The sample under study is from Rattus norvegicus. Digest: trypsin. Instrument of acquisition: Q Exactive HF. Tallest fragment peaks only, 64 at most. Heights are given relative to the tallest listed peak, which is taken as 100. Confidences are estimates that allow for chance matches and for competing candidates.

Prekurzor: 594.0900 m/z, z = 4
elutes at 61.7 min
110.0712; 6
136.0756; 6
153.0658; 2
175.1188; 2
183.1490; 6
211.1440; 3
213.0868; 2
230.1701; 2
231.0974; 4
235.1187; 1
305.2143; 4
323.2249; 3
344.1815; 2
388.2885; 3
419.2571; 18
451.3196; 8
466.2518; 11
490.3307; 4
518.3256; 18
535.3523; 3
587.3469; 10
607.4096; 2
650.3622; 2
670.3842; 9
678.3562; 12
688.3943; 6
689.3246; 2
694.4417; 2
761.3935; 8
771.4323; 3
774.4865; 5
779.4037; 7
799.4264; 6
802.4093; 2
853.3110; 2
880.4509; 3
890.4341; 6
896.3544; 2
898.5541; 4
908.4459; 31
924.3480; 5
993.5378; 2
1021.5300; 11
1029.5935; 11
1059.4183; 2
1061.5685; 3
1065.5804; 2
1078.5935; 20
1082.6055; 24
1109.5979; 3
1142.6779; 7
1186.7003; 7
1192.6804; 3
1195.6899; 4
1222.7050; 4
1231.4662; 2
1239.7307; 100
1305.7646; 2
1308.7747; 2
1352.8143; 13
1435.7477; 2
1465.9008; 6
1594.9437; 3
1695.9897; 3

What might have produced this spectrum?
1. (+304.21)-NVC(+57.02)TELLPIMK(+304.21)PHGR (secure)

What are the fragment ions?
imm(H) = 110.07; y1 = 175.12; int(LP-CO) = 183.15; int(LP) = 211.14; int(TE-H2O) = 213.09; int(TE) = 231.10; int(PH) = 235.12; whole tag = 305.21; int(TEL) = 344.18; b1 = 419.26; y4 = 466.25; a2 = 490.33; b2 = 518.33; a3 = 650.36; b3 = 678.36; b4-H2O = 761.39; int(PIMK(+304.21)) = 774.49; b4 = 779.40; a5 = 880.45; b5-H2O = 890.43; y5 = 898.55; b5 = 908.45; a6 = 993.54; b6 = 1021.53; y6 = 1029.59; y7 = 1142.68; y8-NH3 = 1222.71; y8 = 1239.73; y9 = 1352.81; y10 = 1465.90; y11 = 1594.94; y12 = 1695.99

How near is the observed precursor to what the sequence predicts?
With a calculated m/z of 594.0902, the error comes to -0.4 ppm.

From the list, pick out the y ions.
y1, y4, y5, y6, y7, y8, y9, y10, y11 and y12.